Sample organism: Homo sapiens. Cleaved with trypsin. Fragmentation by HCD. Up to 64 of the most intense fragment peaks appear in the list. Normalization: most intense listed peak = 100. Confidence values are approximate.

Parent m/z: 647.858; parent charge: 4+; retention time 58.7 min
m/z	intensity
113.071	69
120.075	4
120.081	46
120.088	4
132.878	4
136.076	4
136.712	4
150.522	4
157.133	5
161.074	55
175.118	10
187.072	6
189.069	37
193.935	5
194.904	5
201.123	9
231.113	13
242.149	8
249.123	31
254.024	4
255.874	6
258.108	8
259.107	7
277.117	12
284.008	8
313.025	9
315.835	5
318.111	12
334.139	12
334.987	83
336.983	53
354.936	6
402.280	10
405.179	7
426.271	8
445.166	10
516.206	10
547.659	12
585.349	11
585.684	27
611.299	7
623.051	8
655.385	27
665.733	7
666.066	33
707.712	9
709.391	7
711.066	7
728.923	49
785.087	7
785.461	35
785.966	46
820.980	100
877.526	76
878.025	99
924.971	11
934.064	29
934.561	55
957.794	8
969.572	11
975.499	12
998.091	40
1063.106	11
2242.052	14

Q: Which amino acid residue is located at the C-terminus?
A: Arginine (R)

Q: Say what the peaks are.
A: 820.980 y14++ | 878.025 y15++ iso1 | 877.526 y15++ | 934.561 y16++ iso1 | 161.074 a2 | 728.923 y12++ | 785.966 y13++ iso1 | 120.081 imm. F | 998.091 y18++ | 189.069 b2 | 785.461 y13++ | 249.123 int(EF-CO) | 934.064 y16++ | 655.385 y11++ | 334.139 int(FEG) | 318.111 b3 | 547.659 y14+++ | 277.117 int(EF) | 585.349 y15+++ | 969.572 y17++ | 402.280 y3 | 175.118 y1 | 242.149 int(GAI) | 623.051 y16+++ | 258.108 int(EGA) | 405.179 int(FEGA) | 665.733 y18+++ | 259.107 int(EF-H2O) | 187.072 int(EG)

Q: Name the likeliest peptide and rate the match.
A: GMEFEGAIIALFHLLATRTDKVR
Confidence in the match: 0.99

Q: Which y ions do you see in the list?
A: y1, y3, y11, y12, y13, y14, y15, y16, y17 and y18.